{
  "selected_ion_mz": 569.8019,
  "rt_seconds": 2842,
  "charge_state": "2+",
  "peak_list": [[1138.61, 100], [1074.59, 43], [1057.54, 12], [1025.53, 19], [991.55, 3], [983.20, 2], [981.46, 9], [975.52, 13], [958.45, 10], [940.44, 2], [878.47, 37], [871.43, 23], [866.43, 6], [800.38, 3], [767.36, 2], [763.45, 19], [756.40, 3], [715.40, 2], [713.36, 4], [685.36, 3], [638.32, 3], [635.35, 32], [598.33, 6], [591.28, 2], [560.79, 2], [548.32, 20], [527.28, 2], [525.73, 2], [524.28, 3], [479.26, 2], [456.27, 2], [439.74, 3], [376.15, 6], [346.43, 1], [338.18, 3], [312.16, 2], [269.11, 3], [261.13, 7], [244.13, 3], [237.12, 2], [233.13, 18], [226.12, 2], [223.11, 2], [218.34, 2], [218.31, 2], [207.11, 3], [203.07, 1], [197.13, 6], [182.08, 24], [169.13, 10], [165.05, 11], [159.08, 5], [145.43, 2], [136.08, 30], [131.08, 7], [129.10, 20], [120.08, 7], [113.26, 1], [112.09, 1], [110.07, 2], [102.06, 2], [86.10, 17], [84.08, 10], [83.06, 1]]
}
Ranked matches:
1) M[Oxidation]LDKSPIRY: almost certain
Monoisotopic mass: 1137.5852 Da; Precursor error: +3.5 ppm; Share of listed intensity explained: 40%; Cleavages seen: 6 of 8; Protein: Acylamino-acid-releasing enzyme (APEH, P13798); Residues: 651-659; Observed mass: 1137.589 Da
What each peak is: y1+ (182.08), y2+ (338.18), y4+ (548.32), y5+ (635.35), y6+ (763.45), y7+ (878.47), y7++ (439.74), b2+ (261.13), b3+ (376.15), b5+ (591.28), b8++ (479.26), b2-CH4SO+ (197.13), b3-CH4SO+ (312.16), b5-CH4SO+ (527.28), a2+ (233.13), prec-H2O++ (560.79), imm K-NH3 (84.08), imm L/I (86.10), imm R-NH3 (112.09), imm Y (136.08)

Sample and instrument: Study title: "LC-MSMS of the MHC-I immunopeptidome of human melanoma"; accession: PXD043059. Organism: Homo sapiens. Conditions of this sample: extract: MHC class I immunoprecipitated peptides. The analysis was done without digesting the sample with a protease. MS/MS acquired on orbitrap.